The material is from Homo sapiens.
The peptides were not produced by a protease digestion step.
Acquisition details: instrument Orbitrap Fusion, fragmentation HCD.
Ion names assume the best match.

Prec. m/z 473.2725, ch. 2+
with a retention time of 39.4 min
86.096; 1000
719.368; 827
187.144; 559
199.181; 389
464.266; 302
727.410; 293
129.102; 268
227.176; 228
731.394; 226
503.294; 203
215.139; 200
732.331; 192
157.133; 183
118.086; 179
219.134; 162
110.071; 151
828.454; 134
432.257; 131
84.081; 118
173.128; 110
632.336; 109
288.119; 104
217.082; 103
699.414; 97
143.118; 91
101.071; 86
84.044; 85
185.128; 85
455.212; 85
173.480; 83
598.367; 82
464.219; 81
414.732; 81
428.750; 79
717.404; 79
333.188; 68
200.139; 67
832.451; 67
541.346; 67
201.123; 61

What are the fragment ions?
84.044 imm. E-18; 86.096 imm. L/I; 173.128 LS-28 internal; 199.181 a2; 201.123 LS internal; 217.082 SE internal; 227.176 b2; 288.119 SEA internal; 333.188 y3; 428.750 b8^2+; 432.257 y4; 464.266 p-18^2+; 503.294 y5; 632.336 y6; 719.368 y7; 832.451 y8

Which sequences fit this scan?
LLSEAVSRA, 99%